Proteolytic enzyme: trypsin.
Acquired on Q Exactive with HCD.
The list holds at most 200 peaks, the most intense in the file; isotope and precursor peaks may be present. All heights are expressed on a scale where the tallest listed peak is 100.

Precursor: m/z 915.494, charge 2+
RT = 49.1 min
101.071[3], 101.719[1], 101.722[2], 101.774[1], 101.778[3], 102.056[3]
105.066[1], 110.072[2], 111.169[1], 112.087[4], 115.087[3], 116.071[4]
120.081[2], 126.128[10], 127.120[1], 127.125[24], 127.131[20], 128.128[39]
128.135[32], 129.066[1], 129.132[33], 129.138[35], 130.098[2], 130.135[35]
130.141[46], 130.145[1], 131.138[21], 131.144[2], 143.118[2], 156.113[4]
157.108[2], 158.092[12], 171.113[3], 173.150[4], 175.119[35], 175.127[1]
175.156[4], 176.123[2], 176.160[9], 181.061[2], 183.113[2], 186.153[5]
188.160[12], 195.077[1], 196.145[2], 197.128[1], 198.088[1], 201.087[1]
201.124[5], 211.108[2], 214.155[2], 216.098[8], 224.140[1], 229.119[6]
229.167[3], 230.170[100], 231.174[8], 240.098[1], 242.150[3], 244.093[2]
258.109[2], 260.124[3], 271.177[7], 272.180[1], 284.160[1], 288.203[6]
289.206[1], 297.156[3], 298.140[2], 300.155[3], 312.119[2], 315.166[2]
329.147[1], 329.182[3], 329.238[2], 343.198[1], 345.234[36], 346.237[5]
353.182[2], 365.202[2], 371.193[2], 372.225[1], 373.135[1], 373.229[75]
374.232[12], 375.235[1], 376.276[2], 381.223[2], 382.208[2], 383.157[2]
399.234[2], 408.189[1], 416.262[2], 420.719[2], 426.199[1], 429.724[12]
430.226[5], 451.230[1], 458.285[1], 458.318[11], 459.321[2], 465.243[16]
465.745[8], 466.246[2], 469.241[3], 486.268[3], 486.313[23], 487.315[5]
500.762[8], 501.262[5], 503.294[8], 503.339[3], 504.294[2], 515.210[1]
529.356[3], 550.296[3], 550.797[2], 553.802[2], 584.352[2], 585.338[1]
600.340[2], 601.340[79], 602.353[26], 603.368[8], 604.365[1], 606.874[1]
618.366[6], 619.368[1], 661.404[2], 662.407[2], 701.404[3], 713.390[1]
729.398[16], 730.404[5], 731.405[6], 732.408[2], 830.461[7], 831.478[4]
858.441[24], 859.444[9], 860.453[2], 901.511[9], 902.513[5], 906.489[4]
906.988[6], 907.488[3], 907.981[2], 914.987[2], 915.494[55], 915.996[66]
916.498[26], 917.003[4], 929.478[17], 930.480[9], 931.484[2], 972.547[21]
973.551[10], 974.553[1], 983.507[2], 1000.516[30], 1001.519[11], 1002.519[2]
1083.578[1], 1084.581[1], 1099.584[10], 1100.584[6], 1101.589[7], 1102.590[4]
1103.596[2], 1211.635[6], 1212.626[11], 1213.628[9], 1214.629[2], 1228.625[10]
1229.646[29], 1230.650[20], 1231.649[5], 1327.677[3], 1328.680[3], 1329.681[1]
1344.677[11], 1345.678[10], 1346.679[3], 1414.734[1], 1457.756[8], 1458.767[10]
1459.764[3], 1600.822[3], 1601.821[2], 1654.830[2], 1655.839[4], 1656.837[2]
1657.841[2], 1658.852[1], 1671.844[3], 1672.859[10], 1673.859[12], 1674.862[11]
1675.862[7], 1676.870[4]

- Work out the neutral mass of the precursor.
  The value is 1828.973 Da, the product of (m/z − 1.00728) and 2.

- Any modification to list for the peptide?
  Yes, the peptide carries a TMT 6/10/11-plex tag on the N-terminus and methylation on E1.

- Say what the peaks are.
  y1 = 175.12, y2 = 288.20, y3 = 416.26, y4 = 503.29, y6 = 731.41, y8 = 901.51, y9 = 972.55, y10 = 1101.59, y11 = 1229.65, y12 = 1344.68, y13 = 1457.76, b1 = 373.23, b2 = 486.31, b3 = 601.34, b4 = 729.40, b5 = 858.44, b6 = 929.48, b7 = 1000.52, b8 = 1099.58, b9 = 1228.63, b11 = 1414.73, y1-H2O = 157.11, y1-NH3 = 158.09, y2-NH3 = 271.18, y3-NH3 = 399.23, y4-NH3 = 486.27, y5-H2O = 584.35, y5-NH3 = 585.34, y6-H2O = 713.39, y10-H2O = 1083.58, y11-H2O = 1211.64, y11-NH3 = 1212.63, a1 = 345.23, a2 = 458.32, a4 = 701.40, precursor-H2O^2+ = 906.49, precursor-NH3^2+ = 906.99, precursor^2+ = 915.49, int(AV-CO) = 143.12, int(AV) = 171.11, int(SQ-H2O) = 198.09, int(EA) = 201.09, int(ID-CO) = 201.12, int(QL-CO) = 214.16, int(SQ) = 216.10, int(ID) = 229.12, int(QE-H2O) = 240.10, int(QL) = 242.15, int(DQ) = 244.09, int(QE) = 258.11, int(VSQ-H2O) = 297.16, int(AVE) = 300.16, int(VSQ) = 315.17, int(QEA) = 329.15, int(SQL) = 329.18, int(EAAV) = 371.19, int(DQE) = 373.14, imm Q = 101.07, imm E = 102.06, imm R-NH3 = 112.09, tag ion = 230.17, tag reporter = 126.13, tag reporter = 127.12, tag reporter = 127.13, tag reporter = 127.13, tag reporter = 128.13, tag reporter = 128.14, tag reporter = 129.13, tag reporter = 129.14, tag reporter = 130.14, tag reporter = 130.14, tag reporter = 130.15, tag reporter = 131.14, tag reporter = 131.14, y1 isotope = 176.12, tag ion isotope = 231.17, y2-NH3 isotope = 272.18, y2 isotope = 289.21, a1 isotope = 346.24, b1 isotope = 374.23, b1 2nd isotope = 375.24, a2 isotope = 459.32, b2 isotope = 487.32, y4 isotope = 504.29, b4 isotope = 730.40, y6 isotope = 732.41, b5 isotope = 859.44, b5 2nd isotope = 860.45, y8 isotope = 902.51, precursor-NH3^2+ isotope = 907.49, precursor^2+ isotope = 916.00, precursor^2+ 2nd isotope = 916.50, precursor^2+ 3rd isotope = 917.00, b6 isotope = 930.48, b6 2nd isotope = 931.48, y9 isotope = 973.55, y9 2nd isotope = 974.55, b7 isotope = 1001.52, b7 2nd isotope = 1002.52, y10-H2O isotope = 1084.58, b8 isotope = 1100.58, y10 isotope = 1102.59, y10 2nd isotope = 1103.60, y11-NH3 isotope = 1213.63, y11-NH3 2nd isotope = 1214.63, y11 isotope = 1230.65, y11 2nd isotope = 1231.65, y12 isotope = 1345.68, y12 2nd isotope = 1346.68, y13 isotope = 1458.77, y13 2nd isotope = 1459.76

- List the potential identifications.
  {"[TMT6plex]-E[Methyl]IDQEAAVEVSQLR": "very likely"}